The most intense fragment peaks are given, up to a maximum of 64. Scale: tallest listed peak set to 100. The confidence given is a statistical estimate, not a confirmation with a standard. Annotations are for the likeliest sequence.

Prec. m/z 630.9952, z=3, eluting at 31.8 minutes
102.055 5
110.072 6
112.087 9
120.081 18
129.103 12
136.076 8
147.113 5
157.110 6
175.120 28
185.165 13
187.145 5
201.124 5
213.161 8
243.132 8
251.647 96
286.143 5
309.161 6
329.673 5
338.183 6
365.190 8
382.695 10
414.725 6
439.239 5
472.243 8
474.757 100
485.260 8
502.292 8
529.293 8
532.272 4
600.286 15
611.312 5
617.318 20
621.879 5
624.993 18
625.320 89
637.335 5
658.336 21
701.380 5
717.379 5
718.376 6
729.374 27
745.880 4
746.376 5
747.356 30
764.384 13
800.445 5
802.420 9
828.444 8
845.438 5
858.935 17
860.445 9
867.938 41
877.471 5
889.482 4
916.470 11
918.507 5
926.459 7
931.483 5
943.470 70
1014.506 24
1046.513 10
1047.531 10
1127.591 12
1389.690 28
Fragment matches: 474.757 -> y_8(2+) | 251.647 -> y_4(2+) | 625.320 -> precursor-NH3(3+) | 943.470 -> b_8 | 867.938 -> y_15(2+) | 747.356 -> y_6-NH3 | 175.120 -> y_1 | 1389.690 -> b_12 | 729.374 -> b_6 | 1014.506 -> b_9 | 658.336 -> b_5 | 617.318 -> y_5 | 120.081 -> imm(F) | 624.993 -> precursor-H2O(3+) | 858.935 -> b_15(2+) | 600.286 -> y_5-NH3 | 764.384 -> y_6 | 1127.591 -> b_10 | 382.695 -> y_6(2+) | 1046.513 -> y_9-NH3 | 112.087 -> imm(R-NH3) | 802.420 -> y_14(2+) | 860.445 -> y_7-NH3 | 365.190 -> b_6(2+) | 485.260 -> y_4-NH3 | 502.292 -> y_4 | 243.132 -> y_4-NH3(2+) | 529.293 -> b_4 | 472.243 -> b_8(2+) | 828.444 -> b_7 | 926.459 -> b_8-NH3 | 157.110 -> y_1-H2O | 414.725 -> b_7(2+) | 309.161 -> y_5(2+) | 931.483 -> y_8-NH3 | 439.239 -> y_7(2+) | 701.380 -> a_6 | 329.673 -> b_5(2+) | 746.376 -> y_6-H2O | 800.445 -> a_7 | 877.471 -> y_7 | 102.055 -> imm(E) | 286.143 -> internal AVD | 201.124 -> b_3(2+) | 745.880 -> y_13(2+) | 532.272 -> y_9(2+)
Sequences that fit:
- RMLQEAVDALFDNGRR (0.99)
Elemental formula: C79H131N27O25S
Share of listed intensity explained: 87%
Bond coverage: 13 of 15
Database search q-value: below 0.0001
Precursor neutral mass: 1889.964 Da

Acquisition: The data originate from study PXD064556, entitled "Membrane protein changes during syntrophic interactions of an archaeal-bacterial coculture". The study covers Nitratidesulfovibrio vulgaris str. Hildenborough and Methanococcus maripaludis S2. Conditions of this sample: material: whole cells; medium: CCMA medium, anaerobic, 37 °C; time: stationary phase. Proteolytic enzyme: trypsin. How were the spectra acquired? On Orbitrap Exploris 480, using HCD.